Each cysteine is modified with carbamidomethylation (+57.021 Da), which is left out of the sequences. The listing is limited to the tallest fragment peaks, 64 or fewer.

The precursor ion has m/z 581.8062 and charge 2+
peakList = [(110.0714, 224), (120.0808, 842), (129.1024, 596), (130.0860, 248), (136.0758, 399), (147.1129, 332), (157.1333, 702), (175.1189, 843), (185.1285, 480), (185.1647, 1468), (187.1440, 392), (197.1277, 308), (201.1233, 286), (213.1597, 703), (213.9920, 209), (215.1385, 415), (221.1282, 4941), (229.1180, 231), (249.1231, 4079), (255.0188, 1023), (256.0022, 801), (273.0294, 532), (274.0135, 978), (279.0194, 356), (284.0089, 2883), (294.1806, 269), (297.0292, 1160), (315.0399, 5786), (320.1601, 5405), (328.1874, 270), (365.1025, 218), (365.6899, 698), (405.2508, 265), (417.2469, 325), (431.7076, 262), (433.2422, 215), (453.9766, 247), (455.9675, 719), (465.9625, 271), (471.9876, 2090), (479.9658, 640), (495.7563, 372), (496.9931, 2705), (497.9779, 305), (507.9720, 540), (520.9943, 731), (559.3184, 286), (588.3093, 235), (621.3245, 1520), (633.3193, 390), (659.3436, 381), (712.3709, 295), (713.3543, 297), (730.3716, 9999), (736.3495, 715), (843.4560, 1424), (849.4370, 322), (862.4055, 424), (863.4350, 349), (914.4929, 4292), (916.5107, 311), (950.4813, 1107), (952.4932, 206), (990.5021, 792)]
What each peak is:
- 175.12: y1 +R
- 417.25: y3 +LE
- 633.32: y5 +SE
- 730.37: y6 +P
- 365.69: y6 2+
- 843.46: y7 +L
- 914.49: y8 +A
- 249.12: b2 +TF
- 320.16: b3 +A
- 433.24: b4 +L
- 221.13: a2
- 405.25: a4
- 157.13: internal AL-CO
- 185.13: internal AL
- 120.08: Imm-F
Possible identities:
1. TFALPSELER	very strong
Modifications: none | Formula: C52H83N13O17 | Theoretical neutral mass: 1161.6030 Da | Error: -4.4 ppm | Intensity explained: 49% | Neutral mass: 1161.598 Da | Order taken from the database: T1-F2, S6-E7, L8-E9

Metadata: The sample under study is from Homo sapiens. Peptide fragmentation: HCD.